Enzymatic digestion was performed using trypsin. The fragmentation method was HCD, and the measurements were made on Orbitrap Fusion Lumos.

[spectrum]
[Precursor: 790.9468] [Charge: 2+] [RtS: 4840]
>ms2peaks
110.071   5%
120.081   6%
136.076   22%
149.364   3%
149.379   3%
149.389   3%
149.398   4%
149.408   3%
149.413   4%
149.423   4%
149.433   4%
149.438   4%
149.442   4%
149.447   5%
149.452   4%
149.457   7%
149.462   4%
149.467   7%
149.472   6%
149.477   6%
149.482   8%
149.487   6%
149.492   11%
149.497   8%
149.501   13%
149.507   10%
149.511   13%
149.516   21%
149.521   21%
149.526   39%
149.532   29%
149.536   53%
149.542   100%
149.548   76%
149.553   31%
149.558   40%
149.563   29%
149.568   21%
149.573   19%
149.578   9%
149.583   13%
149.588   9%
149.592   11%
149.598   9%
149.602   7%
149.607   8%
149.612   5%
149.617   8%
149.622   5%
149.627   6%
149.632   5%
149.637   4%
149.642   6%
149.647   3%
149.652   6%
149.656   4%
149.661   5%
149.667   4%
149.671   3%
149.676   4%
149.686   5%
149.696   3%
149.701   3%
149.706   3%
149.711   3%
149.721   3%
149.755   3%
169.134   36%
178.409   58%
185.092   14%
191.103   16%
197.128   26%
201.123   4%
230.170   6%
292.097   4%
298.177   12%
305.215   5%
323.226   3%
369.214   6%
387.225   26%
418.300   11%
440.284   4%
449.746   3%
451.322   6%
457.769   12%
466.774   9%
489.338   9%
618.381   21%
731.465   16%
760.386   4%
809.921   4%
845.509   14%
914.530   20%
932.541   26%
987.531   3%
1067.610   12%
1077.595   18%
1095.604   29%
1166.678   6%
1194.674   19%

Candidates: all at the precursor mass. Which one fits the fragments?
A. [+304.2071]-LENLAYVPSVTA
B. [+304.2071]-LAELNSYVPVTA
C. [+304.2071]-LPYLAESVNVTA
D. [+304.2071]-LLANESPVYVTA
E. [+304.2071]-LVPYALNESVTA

The answer is B, [+304.2071]-LAELNSYVPVTA. The number of matched b and y ions is 3 for A, 10 for B, 2 for C, 4 for D and 2 for E.

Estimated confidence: confident, 99%
Peak annotations:
1095.604	b(7)
932.541	b(6)
387.225	y(4)
136.076	imm Y
618.381	b(3)
914.530	b(6)-18
1194.674	b(8)
1077.595	b(7)-18
191.103	y(2)
731.465	b(4)
845.509	b(5)
1067.610	a(7)
418.300	b(1)
489.338	b(2)
369.214	y(4)-18
1166.678	a(8)
305.215	intact tag